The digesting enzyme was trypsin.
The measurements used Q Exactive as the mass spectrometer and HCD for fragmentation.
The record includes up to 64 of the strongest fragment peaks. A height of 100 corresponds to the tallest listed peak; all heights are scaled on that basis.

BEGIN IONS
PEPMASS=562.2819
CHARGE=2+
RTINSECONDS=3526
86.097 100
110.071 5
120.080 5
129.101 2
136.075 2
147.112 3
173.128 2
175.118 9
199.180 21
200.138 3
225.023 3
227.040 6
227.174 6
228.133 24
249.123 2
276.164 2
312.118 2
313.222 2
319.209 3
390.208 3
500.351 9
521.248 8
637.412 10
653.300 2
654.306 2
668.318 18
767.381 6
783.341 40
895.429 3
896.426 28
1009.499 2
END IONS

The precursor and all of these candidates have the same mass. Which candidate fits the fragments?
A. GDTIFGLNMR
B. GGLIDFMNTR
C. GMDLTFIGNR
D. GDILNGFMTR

B fits best. How many b and y ions does each candidate match? 1 for A, 8 for B, 1 for C and 2 for D.

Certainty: high
Labelled peaks: imm(L/I) at 86.097; imm(F) at 120.080; y1 at 175.118; internal-LI-CO at 199.180; a3 at 200.138; internal-LI at 227.174; b3 at 228.133; y2 at 276.164; y3 at 390.208; y4 at 521.248; y5 at 668.318; y6 at 783.341; y7 at 896.426